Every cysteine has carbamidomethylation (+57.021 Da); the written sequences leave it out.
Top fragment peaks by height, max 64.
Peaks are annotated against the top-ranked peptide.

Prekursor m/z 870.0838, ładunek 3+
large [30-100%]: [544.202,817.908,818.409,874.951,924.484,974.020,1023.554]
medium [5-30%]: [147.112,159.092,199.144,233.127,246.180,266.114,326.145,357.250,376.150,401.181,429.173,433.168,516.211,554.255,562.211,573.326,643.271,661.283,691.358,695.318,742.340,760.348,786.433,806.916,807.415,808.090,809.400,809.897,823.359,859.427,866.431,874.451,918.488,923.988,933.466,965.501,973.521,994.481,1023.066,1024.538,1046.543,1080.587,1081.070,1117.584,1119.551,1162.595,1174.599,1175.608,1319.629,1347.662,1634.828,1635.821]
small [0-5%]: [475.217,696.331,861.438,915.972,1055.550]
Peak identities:
* 147.11 = y1 +K
* 357.25 = y3 +PL
* 573.33 = y5 +SE
* 786.43 = y8 +GGV
* 933.47 = y9 +M(ox)
* 1119.55 = y10 +W
* 1347.66 = y12 +DI
* 823.36 = b7
* 1055.55 = y10-CH4SO
* 159.09 = immonium W
Putative peptide: LMEQYGTPNNIDIWM(ox)GGVSEPLK [90%]
PTMs: oxidation on M15; Chemical formula: C115H178N28O37S2; Precursor mass error: -2.0 ppm; Share of listed intensity explained: 10%; Backbone bonds with an ion: 8 of 22; Source protein: Myeloperoxidase (MPO, P05164); Protein positions: 630-652; Organism: Homo sapiens; Measured neutral mass: 2607.230 Da; Order taken from the database: L1-T7, P8-I11, D12-I13, G16-V18, S19-E20, P21-L22

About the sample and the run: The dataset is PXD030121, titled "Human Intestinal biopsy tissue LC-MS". Taxonomy: Homo sapiens. Recorded for this sample: material: colon biopsy tissue; clinical group: severe ulcerative colitis; treatment: none (no infliximab history). Cleaved with trypsin. Fragmentation by HCD; spectra measured on Orbitrap Exploris 480.